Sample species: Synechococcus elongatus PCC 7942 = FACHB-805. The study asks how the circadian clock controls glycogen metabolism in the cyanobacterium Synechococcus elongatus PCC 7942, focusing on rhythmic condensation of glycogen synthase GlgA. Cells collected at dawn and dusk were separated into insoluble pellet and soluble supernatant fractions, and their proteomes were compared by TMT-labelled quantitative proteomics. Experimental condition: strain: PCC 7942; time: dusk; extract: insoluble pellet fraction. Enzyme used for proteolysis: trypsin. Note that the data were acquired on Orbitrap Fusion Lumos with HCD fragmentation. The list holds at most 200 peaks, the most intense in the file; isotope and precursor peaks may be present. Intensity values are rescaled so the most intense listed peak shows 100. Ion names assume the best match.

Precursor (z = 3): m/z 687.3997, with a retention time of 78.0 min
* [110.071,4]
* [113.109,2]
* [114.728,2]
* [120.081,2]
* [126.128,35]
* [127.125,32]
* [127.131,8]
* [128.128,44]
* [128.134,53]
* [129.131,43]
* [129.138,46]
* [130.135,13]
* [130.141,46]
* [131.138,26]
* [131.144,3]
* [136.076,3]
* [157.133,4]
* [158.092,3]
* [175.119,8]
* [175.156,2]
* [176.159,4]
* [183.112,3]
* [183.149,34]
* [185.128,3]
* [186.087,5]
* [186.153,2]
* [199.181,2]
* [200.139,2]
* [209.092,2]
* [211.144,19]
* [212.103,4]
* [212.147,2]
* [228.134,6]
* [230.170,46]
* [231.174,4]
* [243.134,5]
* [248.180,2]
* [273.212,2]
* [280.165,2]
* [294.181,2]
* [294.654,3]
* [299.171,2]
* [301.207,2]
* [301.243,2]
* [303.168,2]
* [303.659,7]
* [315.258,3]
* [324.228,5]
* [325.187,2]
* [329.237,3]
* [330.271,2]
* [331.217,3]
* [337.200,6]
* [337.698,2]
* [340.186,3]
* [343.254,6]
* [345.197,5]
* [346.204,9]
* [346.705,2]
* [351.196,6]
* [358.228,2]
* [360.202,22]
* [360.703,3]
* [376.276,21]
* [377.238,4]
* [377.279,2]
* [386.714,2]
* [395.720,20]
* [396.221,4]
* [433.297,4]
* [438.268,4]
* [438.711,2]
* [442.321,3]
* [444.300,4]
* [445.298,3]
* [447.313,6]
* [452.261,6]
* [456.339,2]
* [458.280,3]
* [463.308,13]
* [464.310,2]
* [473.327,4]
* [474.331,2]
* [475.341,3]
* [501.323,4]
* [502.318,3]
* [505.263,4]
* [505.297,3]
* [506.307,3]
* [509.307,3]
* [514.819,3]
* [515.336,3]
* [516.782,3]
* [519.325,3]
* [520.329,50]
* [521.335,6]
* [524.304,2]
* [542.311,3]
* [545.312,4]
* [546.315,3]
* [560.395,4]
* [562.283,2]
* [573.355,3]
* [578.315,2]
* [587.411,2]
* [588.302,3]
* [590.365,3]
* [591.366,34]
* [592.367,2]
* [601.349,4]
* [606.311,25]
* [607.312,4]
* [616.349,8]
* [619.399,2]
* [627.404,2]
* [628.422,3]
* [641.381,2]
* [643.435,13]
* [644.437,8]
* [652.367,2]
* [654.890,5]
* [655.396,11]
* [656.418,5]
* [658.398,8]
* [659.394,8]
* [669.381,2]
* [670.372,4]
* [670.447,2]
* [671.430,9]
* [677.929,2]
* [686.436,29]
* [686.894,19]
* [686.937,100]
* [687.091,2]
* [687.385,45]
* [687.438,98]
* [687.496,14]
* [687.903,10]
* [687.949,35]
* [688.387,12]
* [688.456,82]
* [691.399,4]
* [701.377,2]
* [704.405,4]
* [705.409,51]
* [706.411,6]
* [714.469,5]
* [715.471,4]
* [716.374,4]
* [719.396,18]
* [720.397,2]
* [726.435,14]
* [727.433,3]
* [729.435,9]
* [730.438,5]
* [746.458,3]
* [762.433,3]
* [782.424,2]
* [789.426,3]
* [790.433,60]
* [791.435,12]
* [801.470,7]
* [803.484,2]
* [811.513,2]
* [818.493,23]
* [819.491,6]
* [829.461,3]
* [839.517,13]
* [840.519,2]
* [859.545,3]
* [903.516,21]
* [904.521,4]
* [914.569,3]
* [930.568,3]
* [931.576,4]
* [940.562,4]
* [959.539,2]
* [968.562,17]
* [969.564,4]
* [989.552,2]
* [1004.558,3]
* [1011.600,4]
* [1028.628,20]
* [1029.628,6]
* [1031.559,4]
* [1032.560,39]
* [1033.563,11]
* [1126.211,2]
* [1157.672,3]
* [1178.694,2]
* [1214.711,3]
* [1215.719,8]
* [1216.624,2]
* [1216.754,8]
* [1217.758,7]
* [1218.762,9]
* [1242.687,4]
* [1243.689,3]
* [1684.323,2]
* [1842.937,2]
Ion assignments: 376.28 -> y1 +K[+229.1629], 463.31 -> y2 +S, 520.33 -> y3 +G, 591.37 -> y4 +A, 705.41 -> y5 +N, 818.49 -> y6 +L, 931.58 -> y7 +I, 1028.63 -> y8 +P, 514.82 -> y8++, 1157.67 -> y9 +E, 301.21 -> b1 +[+229.1629]-A, 358.23 -> b2 +G, 505.26 -> b3 +M[+15.9949], 606.31 -> b4 +T, 719.40 -> b5 +L, 790.43 -> b6 +A, 903.52 -> b7 +I, 1032.56 -> b8 +E, 1242.69 -> b10 +PI, 445.30 -> y2-H2O, 502.32 -> y3-H2O, 573.36 -> y4-H2O, 801.47 -> y6-NH3, 1011.60 -> y8-NH3, 506.31 -> y8-NH3++, 542.31 -> b4-CH4SO, 588.30 -> b4-H2O, 655.40 -> b5-CH4SO, 726.44 -> b6-CH4SO, 839.52 -> b7-CH4SO, 968.56 -> b8-CH4SO, 1178.69 -> b10-CH4SO, 273.21 -> a1, 578.32 -> a4, 691.40 -> a5, 762.43 -> a6, 1004.56 -> a8, 1214.71 -> a10, 157.13 -> int. LA-CO, 158.09 -> int. NA-CO, 183.15 -> int. PI-CO, 185.13 -> int. LA, 186.09 -> int. NA, 200.14 -> int. LN-CO, 211.14 -> int. PI, 228.13 -> int. LN, 243.13 -> int. IE, 299.17 -> int. LNA, 324.23 -> int. PIL, 340.19 -> int. IEP, 438.27 -> int. PILN, 509.31 -> int. PILNA, 230.17 -> tag ion, 126.13 -> tag reporter, 127.13 -> tag reporter, 127.13 -> tag reporter, 128.13 -> tag reporter, 128.13 -> tag reporter, 129.13 -> tag reporter, 129.14 -> tag reporter, 130.14 -> tag reporter, 130.14 -> tag reporter, 131.14 -> tag reporter, 131.14 -> tag reporter, 212.15 -> int. PI 13C, 231.17 -> tag ion 13C, 377.28 -> y1 13C, 464.31 -> y2 13C, 521.34 -> y3 13C, 592.37 -> y4 13C, 607.31 -> b4 13C, 706.41 -> y5 13C, 720.40 -> b5 13C, 727.43 -> b6-CH4SO 13C, 791.44 -> b6 13C, 819.49 -> y6 13C, 840.52 -> b7-CH4SO 13C, 904.52 -> b7 13C, 969.56 -> b8-CH4SO 13C, 1029.63 -> y8 13C, 1033.56 -> b8 13C, 1243.69 -> b10 13C
Rank 1: [+229.1629]-AGM[+15.9949]TLAIEPILNAGSK[+229.1629] 99%
Modified residues: a TMT 6/10/11-plex tag on the N-terminus, oxidation on M3 and a TMT 6/10/11-plex tag on K16
Error: +1.0 ppm
Share of listed intensity explained: 55%
Bonds covered: 15 of 15
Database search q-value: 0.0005